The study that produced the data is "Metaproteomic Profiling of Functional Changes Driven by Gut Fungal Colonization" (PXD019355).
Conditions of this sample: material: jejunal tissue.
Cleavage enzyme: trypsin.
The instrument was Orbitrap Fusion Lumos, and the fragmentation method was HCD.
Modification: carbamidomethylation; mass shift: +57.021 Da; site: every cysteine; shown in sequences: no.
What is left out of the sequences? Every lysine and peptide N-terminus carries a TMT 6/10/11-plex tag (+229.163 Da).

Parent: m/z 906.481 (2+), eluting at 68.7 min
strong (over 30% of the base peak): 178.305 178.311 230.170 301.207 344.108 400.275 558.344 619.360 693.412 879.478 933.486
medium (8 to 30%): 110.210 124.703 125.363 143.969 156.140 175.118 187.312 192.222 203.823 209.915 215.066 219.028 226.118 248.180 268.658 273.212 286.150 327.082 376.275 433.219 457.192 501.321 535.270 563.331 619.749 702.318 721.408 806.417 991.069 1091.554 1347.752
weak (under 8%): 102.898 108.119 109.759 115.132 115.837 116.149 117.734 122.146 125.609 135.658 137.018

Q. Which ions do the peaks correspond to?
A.
376.275,y(1) +K
619.360,y(4) +GGE
879.478,y(6) +PY
1091.554,y(8) +PD
301.207,b(1) +A
400.275,b(2) +V
501.321,b(3) +T
558.344,b(4) +G
721.408,b(5) +Y
933.486,b(7) +PD
273.212,a(1)
693.412,a(5)
230.170,whole tag

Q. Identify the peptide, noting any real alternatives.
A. AVTGYPDPYGGEK (very high)

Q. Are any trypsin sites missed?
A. None were missed.